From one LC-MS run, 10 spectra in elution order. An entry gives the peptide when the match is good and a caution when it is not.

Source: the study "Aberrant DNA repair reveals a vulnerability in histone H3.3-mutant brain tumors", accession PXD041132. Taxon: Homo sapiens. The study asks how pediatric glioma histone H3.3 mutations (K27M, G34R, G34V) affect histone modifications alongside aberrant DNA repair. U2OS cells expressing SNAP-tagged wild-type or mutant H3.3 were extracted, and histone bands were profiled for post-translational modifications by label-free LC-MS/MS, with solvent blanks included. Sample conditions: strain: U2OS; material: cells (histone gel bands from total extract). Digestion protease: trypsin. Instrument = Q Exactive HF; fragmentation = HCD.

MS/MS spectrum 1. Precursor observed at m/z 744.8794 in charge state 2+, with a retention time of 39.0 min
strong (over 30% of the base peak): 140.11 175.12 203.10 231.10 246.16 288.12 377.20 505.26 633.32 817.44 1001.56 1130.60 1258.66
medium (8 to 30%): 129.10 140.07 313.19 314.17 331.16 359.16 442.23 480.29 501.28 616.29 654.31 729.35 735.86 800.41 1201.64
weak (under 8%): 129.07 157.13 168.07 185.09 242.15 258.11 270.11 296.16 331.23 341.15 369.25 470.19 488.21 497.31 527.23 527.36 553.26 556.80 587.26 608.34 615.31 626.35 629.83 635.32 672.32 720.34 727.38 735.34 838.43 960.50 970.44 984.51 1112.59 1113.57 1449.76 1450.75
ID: TEGAEK[Propionyl]K[Propionyl]QQMAR (highly likely)
Peak assignments: y1 (175.12) | y2 (246.16) | y3 (377.20) | y4 (505.26) | y5 (633.32) | y6 (817.44) | y7 (1001.56) | y7²⁺ (501.28) | y8 (1130.60) | y9 (1201.64) | y10 (1258.66) | y10²⁺ (629.83) | b2 (231.10) | b3 (288.12) | b4 (359.16) | b6 (672.32) | y5-NH3 (616.29) | y6-NH3 (800.41) | y8-H2O (1112.59) | y8-NH3 (1113.57) | y8-H2O²⁺ (556.80) | b3-H2O (270.11) | b4-H2O (341.15) | b5-H2O (470.19) | b6-H2O (654.31) | b7-H2O (838.43) | a2 (203.10) | a4 (331.16) | int GA (129.07) | int EGA (258.11) | int EK[Propionyl]-H2O (296.16) | int K[Propionyl]Q (313.19) | int EK[Propionyl] (314.17) | int K[Propionyl]K[Propionyl] (369.25) | int GAEK[Propionyl] (442.23) | int K[Propionyl]K[Propionyl]Q (497.31) | int EK[Propionyl]K[Propionyl]Q (626.35)

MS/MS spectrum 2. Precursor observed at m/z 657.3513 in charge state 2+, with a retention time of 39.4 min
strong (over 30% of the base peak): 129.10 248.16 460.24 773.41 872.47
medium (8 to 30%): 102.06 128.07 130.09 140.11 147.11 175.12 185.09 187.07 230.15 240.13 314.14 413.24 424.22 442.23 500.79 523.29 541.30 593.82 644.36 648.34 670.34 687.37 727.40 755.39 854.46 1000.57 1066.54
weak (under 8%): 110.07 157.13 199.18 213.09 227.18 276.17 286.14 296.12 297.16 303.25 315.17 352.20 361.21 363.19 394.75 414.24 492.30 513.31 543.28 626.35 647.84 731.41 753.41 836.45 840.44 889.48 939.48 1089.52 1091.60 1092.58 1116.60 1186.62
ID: none found

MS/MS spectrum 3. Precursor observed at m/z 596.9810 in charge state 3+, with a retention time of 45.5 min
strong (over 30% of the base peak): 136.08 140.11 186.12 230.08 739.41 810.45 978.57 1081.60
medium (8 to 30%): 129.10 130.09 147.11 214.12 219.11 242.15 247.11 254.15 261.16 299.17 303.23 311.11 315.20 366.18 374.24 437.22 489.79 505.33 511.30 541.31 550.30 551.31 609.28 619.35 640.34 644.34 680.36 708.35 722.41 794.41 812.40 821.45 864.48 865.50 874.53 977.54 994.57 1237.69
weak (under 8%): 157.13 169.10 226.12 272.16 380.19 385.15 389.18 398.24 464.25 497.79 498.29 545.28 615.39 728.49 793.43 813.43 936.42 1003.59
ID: YM[Oxidation]GK[Propionyl]GVSK[Propionyl]AVEHINK (highly likely)
Peak assignments: y1 (147.11) | y2 (261.16) | y3 (374.24) | y4 (511.30) | y5 (640.34) | y6 (739.41) | y7 (810.45) | y8 (994.57) | y8²⁺ (497.79) | y9 (1081.60) | y9²⁺ (541.31) | y11 (1237.69) | y11²⁺ (619.35) | y14²⁺ (813.43) | b2 (311.11) | b5 (609.28) | b6 (708.35) | y1-H2O (129.10) | y1-NH3 (130.09) | y7-NH3 (793.43) | y8-NH3 (977.54) | b2-CH4SO (247.11) | b5-CH4SO (545.28) | b6-CH4SO (644.34) | b7-H2O²⁺ (389.18) | int GK[Propionyl]G (299.17) | int VEH (366.18) | int EHI (380.19) | int GK[Propionyl]GV (398.24) | int AVEH (437.22) | imm(Y) (136.08)

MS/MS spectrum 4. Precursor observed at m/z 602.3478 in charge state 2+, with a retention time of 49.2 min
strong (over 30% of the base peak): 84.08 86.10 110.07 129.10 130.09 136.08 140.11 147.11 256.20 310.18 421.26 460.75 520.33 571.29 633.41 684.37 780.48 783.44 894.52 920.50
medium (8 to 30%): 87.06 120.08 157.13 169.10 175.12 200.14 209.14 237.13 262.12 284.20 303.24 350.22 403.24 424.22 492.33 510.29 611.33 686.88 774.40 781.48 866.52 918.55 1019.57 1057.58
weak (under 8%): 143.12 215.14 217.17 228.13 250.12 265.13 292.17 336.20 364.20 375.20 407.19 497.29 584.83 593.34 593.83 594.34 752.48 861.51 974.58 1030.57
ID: K[Propionyl]VHVIFNYK (more likely than not); or [Propionyl]-KVHVIFNYK (less likely)
These differ only in where the modification sits.
Peak assignments under the best match: y1 (147.11) | y2 (310.18) | y3 (424.22) | y4 (571.29) | y5 (684.37) | y6 (783.44) | y7 (920.50) | y7²⁺ (460.75) | y8 (1019.57) | y8²⁺ (510.29) | b2 (284.20) | b3 (421.26) | b4 (520.33) | b5 (633.41) | b6 (780.48) | b7 (894.52) | b8 (1057.58) | y1-H2O (129.10) | y1-NH3 (130.09) | y2-H2O (292.17) | y3-NH3 (407.19) | b3-H2O (403.24) | a1 (157.13) | a2 (256.20) | a4 (492.33) | a6 (752.48) | a7 (866.52) | precursor-H2O²⁺ (593.34) | precursor-NH3²⁺ (593.83) | int VH-CO (209.14) | int VH (237.13) | int FN (262.12) | int VHV (336.20) | int HVI (350.22) | int IFN (375.20) | int HVIF (497.29) | imm(K-NH3) (84.08) | imm(L/I) (86.10) | imm(N) (87.06) | imm(H) (110.07) | imm(F) (120.08) | imm(Y) (136.08) | precursor-NH3²⁺ M+1 (594.34)

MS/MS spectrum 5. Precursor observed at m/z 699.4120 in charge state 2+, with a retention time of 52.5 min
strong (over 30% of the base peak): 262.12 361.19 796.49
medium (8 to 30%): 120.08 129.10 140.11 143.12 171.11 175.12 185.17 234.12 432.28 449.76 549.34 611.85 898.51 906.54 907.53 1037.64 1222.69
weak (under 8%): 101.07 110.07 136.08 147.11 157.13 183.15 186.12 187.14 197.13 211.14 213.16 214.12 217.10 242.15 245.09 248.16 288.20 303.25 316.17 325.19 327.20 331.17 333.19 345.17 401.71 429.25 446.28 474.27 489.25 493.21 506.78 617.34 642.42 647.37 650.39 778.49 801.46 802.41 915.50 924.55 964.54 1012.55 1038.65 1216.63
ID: FNVIQPGPIK[Propionyl]TK (highly likely)
Peak assignments: y1 (147.11) | y2 (248.16) | y3 (432.28) | y5 (642.42) | y7 (796.49) | y8 (924.55) | y9 (1037.64) | b2 (262.12) | b3 (361.19) | b4 (474.27) | y1-H2O (129.10) | y7-H2O (778.49) | y8-H2O (906.54) | y8-NH3 (907.53) | b2-NH3 (245.09) | a2 (234.12) | a3 (333.19) | a4 (446.28) | int PI-CO (183.15) | int VI-CO (185.17) | int NV-CO (186.12) | int PI (211.14) | int VI (213.16) | int NV (214.12) | int IQ (242.15) | int NVI (327.20) | int PGPIK[Propionyl] (549.34) | int PGPIK[Propionyl]T (650.39) | imm(Q) (101.07) | imm(F) (120.08)

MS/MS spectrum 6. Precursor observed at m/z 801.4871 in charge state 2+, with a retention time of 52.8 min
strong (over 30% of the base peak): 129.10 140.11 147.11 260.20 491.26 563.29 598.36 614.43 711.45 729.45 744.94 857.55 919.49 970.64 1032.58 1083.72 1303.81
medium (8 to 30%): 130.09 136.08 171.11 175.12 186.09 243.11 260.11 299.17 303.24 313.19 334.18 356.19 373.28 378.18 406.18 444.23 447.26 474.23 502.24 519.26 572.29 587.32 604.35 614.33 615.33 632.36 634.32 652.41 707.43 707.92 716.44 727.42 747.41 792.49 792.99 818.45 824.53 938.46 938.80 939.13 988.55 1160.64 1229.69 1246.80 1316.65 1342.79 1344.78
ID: IGQGYLIKDGK[Propionyl]LIK (highly likely)
Peak assignments: y1 (147.11) | y2 (260.20) | y3 (373.28) | y5 (614.43) | y6 (729.45) | y7 (857.55) | y8 (970.64) | y9 (1083.72) | y11 (1303.81) | y11²⁺ (652.41) | y12²⁺ (716.44) | y13²⁺ (744.94) | b2 (171.11) | b3 (299.17) | b4 (356.19) | b5 (519.26) | b9 (988.55) | b11 (1229.69) | b12 (1342.79) | y1-H2O (129.10) | y1-NH3 (130.09) | y6-H2O (711.45) | y12-H2O²⁺ (707.43) | y12-NH3²⁺ (707.92) | b5-NH3 (502.24) | b6-H2O (614.33) | b7-H2O (727.42) | a5 (491.26) | precursor-H2O²⁺ (792.49) | int GQ (186.09) | int GQG (243.11) | int GYL (334.18) | int GQGY (406.18) | int GYLI (447.26) | imm(Y) (136.08) | precursor-H2O²⁺ M+1 (792.99)

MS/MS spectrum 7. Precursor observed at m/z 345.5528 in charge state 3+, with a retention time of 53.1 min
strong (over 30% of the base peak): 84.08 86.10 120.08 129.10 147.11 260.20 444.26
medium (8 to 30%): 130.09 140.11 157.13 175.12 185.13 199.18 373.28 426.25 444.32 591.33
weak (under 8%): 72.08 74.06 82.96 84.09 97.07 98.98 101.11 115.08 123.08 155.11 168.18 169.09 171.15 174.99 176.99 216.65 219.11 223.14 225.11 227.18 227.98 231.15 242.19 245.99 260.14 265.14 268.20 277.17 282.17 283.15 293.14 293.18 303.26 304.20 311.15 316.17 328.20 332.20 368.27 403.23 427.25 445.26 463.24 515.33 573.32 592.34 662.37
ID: K[Propionyl]MKFALLK (about even); or KMK[Propionyl]FALLK (about even)
These differ only in where the modification sits.
Peak assignments under the best match: y1 (147.11) | y1²⁺ (74.06) | y2 (260.20) | y3 (373.28) | y4 (444.32) | b2 (316.17) | b3 (444.26) | b4 (591.33) | b5 (662.37) | y1-H2O (129.10) | y1-NH3 (130.09) | y2-H2O (242.19) | b3-H2O (426.25) | b4-H2O (573.32) | a1 (157.13) | int AL (185.13) | int LL-CO (199.18) | int FA (219.11) | int LL (227.18) | int MK (260.14) | int FAL (332.20) | imm(K-NH3) (84.08) | imm(L/I) (86.10) | imm(K) (101.11) | imm(F) (120.08)

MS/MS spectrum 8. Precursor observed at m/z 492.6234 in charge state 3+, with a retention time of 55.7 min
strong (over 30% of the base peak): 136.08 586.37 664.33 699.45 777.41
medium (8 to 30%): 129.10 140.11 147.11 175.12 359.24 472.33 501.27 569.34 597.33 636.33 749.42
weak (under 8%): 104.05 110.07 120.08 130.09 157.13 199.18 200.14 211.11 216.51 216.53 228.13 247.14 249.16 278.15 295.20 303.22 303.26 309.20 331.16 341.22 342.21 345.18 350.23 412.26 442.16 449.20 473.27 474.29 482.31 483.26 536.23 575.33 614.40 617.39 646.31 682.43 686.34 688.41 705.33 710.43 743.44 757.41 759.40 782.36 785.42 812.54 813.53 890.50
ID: KSDGIYIINLK[Propionyl]R (highly likely)
Peak assignments: y1 (175.12) | y2 (359.24) | y3 (472.33) | y4 (586.37) | y5 (699.45) | y5²⁺ (350.23) | y6 (812.54) | b3 (331.16) | b5 (501.27) | b6 (664.33) | b7 (777.41) | b8 (890.50) | y2-NH3 (342.21) | y4-NH3 (569.34) | y5-NH3 (682.43) | b5-H2O (483.26) | b7-H2O (759.40) | a5 (473.27) | a6 (636.33) | a7 (749.42) | int IN-CO (200.14) | int IN (228.13) | int IIN (341.22) | int NLK[Propionyl] (412.26) | int DGIY (449.20) | imm(Y) (136.08)

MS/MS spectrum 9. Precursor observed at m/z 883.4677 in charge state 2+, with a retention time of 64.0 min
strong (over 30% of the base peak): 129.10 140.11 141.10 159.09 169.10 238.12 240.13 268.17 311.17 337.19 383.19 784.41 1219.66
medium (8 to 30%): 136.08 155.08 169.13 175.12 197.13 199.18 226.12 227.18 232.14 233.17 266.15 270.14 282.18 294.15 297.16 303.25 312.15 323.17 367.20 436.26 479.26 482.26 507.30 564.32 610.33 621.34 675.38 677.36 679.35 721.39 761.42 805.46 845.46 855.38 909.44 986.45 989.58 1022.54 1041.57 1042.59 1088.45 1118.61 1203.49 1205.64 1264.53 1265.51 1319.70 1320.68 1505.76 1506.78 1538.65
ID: FIWNSEK[Propionyl]K[Propionyl]EFLGR (more likely than not)
Peak assignments: y1 (175.12) | y2 (232.14) | y5 (621.34) | y6 (805.46) | y7 (989.58) | y8 (1118.61) | y9 (1205.64) | y10 (1319.70) | y11 (1505.76) | a2 (233.17) | imm(W) (159.09)

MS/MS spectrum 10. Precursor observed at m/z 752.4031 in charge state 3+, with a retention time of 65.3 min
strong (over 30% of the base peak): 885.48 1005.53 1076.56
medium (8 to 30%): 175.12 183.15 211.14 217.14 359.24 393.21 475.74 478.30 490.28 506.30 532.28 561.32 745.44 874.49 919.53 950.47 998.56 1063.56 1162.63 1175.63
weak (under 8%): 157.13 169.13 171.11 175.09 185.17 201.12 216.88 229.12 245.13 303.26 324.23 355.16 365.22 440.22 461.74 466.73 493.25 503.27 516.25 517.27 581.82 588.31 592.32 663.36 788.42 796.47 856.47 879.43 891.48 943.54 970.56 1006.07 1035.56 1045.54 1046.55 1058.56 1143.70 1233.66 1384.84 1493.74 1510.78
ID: SYNRMAKVLLEFEVLFHR picked at isotope +3 (less likely)
Peak assignments: y1 (175.12) | b8 (950.47) | b8²⁺ (475.74) | b9 (1063.56) | b9²⁺ (532.28) | b8-H2O²⁺ (466.73) | b9-H2O (1045.54) | b9-NH3 (1046.55) | a9 (1035.56)